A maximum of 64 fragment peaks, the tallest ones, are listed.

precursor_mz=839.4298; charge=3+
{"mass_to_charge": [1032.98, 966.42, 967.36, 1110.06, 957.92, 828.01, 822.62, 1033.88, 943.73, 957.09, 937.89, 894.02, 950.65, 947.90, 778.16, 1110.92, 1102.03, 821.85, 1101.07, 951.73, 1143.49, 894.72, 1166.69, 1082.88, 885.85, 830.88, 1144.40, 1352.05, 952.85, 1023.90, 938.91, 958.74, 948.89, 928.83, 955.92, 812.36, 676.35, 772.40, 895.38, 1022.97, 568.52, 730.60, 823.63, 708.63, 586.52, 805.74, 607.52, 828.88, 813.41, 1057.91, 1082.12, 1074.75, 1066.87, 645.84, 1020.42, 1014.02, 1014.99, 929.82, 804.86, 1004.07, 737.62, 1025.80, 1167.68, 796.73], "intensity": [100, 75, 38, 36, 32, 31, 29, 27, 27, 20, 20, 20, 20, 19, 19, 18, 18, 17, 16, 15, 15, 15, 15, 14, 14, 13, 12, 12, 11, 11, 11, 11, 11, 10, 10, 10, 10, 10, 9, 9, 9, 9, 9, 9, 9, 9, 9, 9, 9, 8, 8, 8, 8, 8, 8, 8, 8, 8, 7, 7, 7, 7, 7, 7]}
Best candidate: NAISSLGSPTPILVSEGANTM[+15.9949]DIGR
Probability: 0.90
Could also be: n/a
Modifications: oxidation on M21 | Theoretical neutral mass: 2515.2588 Da | Explained intensity: 29% | Bonds covered: 11 of 24 | Protein: 2-hydroxyacyl-CoA lyase (SELMODRAFT_179619, D8SH08) | Location: 376-400 | Taxon: Selaginella moellendorffii | Order not fixed by the main ion series: N1-S5, P9-P11, I12-V14, S15-E16, G17-A18, M21-I23, G24-R25
Explained peaks: 966.42 [y19++] | 822.62 [y7+] | 937.89 [y18++] | 950.65 [y9+] | 1143.49 [b23++] | 1166.69 [y11+] | 928.83 [b10+ or y18-H2O++] | 955.92 [b20++] | 676.35 [b14++] | 1022.97 [y20++] | 568.52 [b6-H2O+] | 730.60 [b8+] | 823.63 [y7+ M+1] | 708.63 [y6+] | 586.52 [b6+] | 607.52 [y5+] | 1020.42 [b21-H2O++] | 737.62 [y14-H2O++] | 1025.80 [b11+] | 1167.68 [y11+ M+1]

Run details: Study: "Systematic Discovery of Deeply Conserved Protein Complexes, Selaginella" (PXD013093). The sample derives from Selaginella moellendorffii. Sample conditions: run type: fraction series; material: green tissue; extract: native protein extract, size exclusion chromatography; fraction: SEC fraction 23. Proteolysis: trypsin. The peptides were measured on Orbitrap Fusion Lumos. The fragment scans are low resolution (about ±0.5 m/z).